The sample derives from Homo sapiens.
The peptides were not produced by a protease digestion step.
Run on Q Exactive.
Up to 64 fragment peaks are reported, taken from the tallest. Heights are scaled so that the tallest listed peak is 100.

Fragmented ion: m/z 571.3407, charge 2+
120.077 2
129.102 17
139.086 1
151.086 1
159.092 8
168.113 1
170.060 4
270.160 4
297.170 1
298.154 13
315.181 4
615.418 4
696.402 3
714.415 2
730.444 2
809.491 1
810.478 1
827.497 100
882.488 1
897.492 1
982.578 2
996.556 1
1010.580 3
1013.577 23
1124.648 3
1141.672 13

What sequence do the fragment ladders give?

Precursor neutral mass is 1140.667 Da (m/z 571.3407, charge state 2+).

y ladder, starting at 19.018 for water plus a proton, read from the C-terminus:
y? 615.418: +596.400 = a gap (residues unknown)
y? 730.444: +115.026 = D
y? 827.497: +97.053 = P
y? 1013.577: +186.080 = W
From: last y ion; to: whole peptide (MH+); difference: 128.10 = K

b series | from N-terminus | start H+ (1.007):
b2 315.181: +314.174 = a gap (could be K + W, in either order)
b? 897.492: +582.311 = a gap (residues unknown)
b? 1010.580: +113.088 = L/I
From the final b ion to the whole peptide (MH+ minus water): 113.08 = L/I

Across the two ladders, b 897.492 to the complement of y 615.418: 370.23 = a gap (residues unknown)

Putting the steps together: KWPD<370.23>LL. This is not a full sequence. L = Leu or Ile.

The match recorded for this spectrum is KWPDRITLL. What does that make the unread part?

RIT weighs 370.233, for the gap of 370.23.
Whole peptide: calculated 1140.666 Da, measured 1140.667.

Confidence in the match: 99%
Annotation:
- imm W, 159.092
- b2-H2O, 297.170
- b2-NH3, 298.154
- b2, 315.181
- y5, 615.418
- int. PDRITL, 696.402
- y6, 730.444
- y7-H2O, 809.491
- y7-NH3, 810.478
- y7, 827.497
- b7, 897.492
- a8, 982.578
- y8-NH3, 996.556
- b8, 1010.580
- y8, 1013.577
- prec, 1141.672